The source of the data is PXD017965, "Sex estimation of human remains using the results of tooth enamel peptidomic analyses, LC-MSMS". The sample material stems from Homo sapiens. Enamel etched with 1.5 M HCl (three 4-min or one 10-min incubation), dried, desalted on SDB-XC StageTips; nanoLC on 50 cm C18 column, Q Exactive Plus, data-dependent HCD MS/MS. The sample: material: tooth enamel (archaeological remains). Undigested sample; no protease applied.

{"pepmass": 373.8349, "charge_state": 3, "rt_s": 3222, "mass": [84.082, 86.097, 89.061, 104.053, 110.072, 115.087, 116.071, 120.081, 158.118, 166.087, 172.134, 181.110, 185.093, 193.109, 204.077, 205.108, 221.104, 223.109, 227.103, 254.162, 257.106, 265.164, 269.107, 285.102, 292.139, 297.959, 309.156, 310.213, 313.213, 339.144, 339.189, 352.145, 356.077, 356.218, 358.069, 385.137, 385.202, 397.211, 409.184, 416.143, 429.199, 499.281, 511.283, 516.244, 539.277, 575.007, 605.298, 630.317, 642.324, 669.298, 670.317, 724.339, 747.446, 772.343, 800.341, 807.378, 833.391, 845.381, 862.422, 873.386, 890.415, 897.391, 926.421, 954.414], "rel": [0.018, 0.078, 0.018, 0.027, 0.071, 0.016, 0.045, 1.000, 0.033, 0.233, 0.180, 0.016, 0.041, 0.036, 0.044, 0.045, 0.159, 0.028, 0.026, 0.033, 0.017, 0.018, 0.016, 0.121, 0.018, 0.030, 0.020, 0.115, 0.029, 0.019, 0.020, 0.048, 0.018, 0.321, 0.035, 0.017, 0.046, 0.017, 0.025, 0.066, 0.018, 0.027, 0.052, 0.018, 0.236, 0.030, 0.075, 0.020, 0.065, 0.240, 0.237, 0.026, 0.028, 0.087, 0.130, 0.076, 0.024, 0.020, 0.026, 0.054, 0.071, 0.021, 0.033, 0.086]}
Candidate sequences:
- M(+15.99)HMPRMPGF | 65%
- MHM(+15.99)PRMPGF | 30%
The peaks do not settle the modification site.
Precursor neutral mass: 1118.483 Da
Peak identities for the leading candidate: 104.053 = imm M, 110.072 = imm H, 120.081 = imm F, 166.087 = y1, 221.104 = b2-CH4SO, 223.109 = y2, 254.162 = int PR, 257.106 = a2, 269.107 = int HM, 285.102 = b2, 352.145 = b3-CH4SO, 385.202 = int MPR, 416.143 = b3, 516.244 = int MPRM, 539.277 = int PRMPG, 605.298 = b5-CH4SO, 669.298 = b5, 772.343 = a6, 800.341 = b6, 833.391 = b7-CH4SO, 890.415 = b8-CH4SO, 897.391 = b7, 926.421 = a8, 954.414 = b8